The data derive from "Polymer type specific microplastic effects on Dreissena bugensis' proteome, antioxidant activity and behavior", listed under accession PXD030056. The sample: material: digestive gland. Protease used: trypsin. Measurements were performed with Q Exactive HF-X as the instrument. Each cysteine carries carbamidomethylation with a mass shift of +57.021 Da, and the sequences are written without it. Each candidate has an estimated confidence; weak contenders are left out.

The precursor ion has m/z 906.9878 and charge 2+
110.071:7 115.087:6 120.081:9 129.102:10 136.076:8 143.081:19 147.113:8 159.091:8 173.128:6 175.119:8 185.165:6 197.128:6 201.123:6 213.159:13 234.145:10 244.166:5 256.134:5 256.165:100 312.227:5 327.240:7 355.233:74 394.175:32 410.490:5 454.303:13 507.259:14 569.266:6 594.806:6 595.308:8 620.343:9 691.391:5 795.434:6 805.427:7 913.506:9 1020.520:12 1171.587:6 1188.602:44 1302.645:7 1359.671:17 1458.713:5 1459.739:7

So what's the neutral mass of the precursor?
1811.961 Da, found by subtracting 1.00728 from the m/z and multiplying the difference by 2.

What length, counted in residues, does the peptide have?
Its length is 17 residues.

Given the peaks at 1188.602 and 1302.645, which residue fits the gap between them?
The peaks are 114.043 apart, matching asparagine (N) with residue mass 114.043.

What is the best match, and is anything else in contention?
[Carbamyl]-VIVVGNPANTNALICSK
Probability correct: 0.90

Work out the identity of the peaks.
- a1, 115.087
- y1-H2O, 129.102
- b1, 143.081
- y1, 147.113
- internal IV-CO, 185.165
- internal IV, 213.159
- y2, 234.145
- b2, 256.165
- internal IVV, 312.227
- a3, 327.240
- b3, 355.233
- y3, 394.175
- b4, 454.303
- y4, 507.259
- internal PANTNA, 569.266
- y11^2, 594.806
- y11^2 M+1, 595.308
- y5, 620.343
- y7, 805.427
- y9, 1020.520
- y11-NH3, 1171.587
- y11, 1188.602
- y12, 1302.645
- y13, 1359.671

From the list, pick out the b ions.
b1, b2, b3 and b4.

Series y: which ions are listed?
y1, y2, y3, y4, y5, y7, y9, y11, y12 and y13.

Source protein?
Malate dehydrogenase (DPMN_087877, A0A9D4QVX1, Dreissena polymorpha), residues 126 to 142 (shared; other genes: 1).

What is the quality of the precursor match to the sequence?
Theory gives m/z 906.9855; the error is then +2.6 ppm.